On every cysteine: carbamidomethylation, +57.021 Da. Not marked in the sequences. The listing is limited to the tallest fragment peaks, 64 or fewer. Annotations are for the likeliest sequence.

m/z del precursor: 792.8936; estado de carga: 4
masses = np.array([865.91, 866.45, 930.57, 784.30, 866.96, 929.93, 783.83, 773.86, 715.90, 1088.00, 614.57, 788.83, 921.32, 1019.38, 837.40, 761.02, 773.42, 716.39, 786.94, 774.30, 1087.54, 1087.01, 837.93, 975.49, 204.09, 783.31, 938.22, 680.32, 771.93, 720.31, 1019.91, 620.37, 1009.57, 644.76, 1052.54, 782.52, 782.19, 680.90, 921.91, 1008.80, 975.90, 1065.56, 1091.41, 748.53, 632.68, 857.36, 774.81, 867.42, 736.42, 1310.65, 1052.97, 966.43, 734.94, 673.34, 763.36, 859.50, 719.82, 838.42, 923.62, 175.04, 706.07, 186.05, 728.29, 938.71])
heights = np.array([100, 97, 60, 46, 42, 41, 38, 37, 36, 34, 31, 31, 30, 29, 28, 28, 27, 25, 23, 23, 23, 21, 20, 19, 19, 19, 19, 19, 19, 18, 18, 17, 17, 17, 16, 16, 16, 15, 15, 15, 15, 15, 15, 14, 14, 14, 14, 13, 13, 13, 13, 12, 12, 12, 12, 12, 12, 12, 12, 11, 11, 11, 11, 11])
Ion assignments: 175.04: y1, 620.37: b12 2+ or y17 3+, 673.34: y6, 680.32: y12 2+, 715.90: y13 2+, 719.82: b14 2+, 748.53: b15 2+, 773.86: y14 2+, 837.40: y15 2+, 865.91: y16 2+, 929.93: y17 2+, 930.57: y8, 966.43: b9, 1019.38: y29 3+, 1052.54: y20 2+, 1065.56: b10, 1310.65: b13
Best candidate: LDQGNLHTSVSSAQGQDAAQSE(+14.02)EKRGITAR
Confidence: possible, 40%
Competing matches: LDQGNLHTSVSSAQGQDAAQSEE(+14.02)KRGITAR (unlikely, 30%); LDQGNLHTSVSSAQGQDAAQSEEKR(+14.02)GITAR (unlikely, 10%); LDQGNLHTSVSSAQGQDAAQSEEK(+14.02)RGITAR (unlikely, 5%)
Protein's organism: Homo sapiens

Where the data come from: Origin (species): Homo sapiens. Pilot clinical proteomics study testing whether proteins measured in residual ThinPrep cervical cytology samples (notably MCM3 and EVPL) can discriminate women with no lesion (NILM), ASC-US and low-grade lesion or worse (≥LSIL). These runs are the label-free DDA shotgun analyses of individual patient ThinPrep samples, measured in monthly batches on two Orbitrap instruments; targeted PRM was used for quantification. The sample: material: cervical cytology cells (ThinPrep liquid-based sample); method: Orbitrap Fusion, DDA. Protease for the digest: trypsin. Fragments were measured at unit resolution, so match them within 0.5 m/z.